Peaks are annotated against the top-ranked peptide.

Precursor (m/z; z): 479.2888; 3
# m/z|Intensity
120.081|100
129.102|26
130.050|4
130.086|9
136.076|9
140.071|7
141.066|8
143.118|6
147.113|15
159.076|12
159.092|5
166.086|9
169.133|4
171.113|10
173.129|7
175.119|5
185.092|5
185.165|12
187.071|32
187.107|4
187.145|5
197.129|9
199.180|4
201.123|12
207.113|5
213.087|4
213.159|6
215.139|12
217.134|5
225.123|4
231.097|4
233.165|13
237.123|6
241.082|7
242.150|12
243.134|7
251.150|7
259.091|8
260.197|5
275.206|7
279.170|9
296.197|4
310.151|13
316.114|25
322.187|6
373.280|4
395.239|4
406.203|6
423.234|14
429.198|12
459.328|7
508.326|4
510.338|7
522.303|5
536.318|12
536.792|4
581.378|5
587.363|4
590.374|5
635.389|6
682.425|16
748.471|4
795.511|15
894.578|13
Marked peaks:
y(1) 147.113
y(2) 260.197
y(3) 373.280
y(3)²⁺ 187.145
y(4) 510.338
y(5) 581.378
y(6) 682.425
y(7) 795.511
y(8) 894.578
b(2) 171.113
b(4) 429.198
y(1)-H2O 129.102
y(1)-NH3 130.086
a(2) 143.118
Rank 1: IGEEIVITAHILK (confidence 0.99)
Elemental formula: C66H114N16O19; Error: -0.0 ppm; Intensity explained: 23%; Backbone bonds with an ion: 10 of 12; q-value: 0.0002; Source protein: Acyl-coenzyme A thioesterase 13 (Acot13, Q9CQR4); Location: 96-108; Residues whose order the peaks leave open: I1-G2

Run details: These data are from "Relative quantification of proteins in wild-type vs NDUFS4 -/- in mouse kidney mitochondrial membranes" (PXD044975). The material is from Mus musculus. The sample: material: kidney mitochondrial membranes; genotype: Ndufs4 knockout (-/-); health: Leigh syndrome model; time: age 4-5 weeks. The sample was digested using trypsin. Setup: Q Exactive HF, HCD.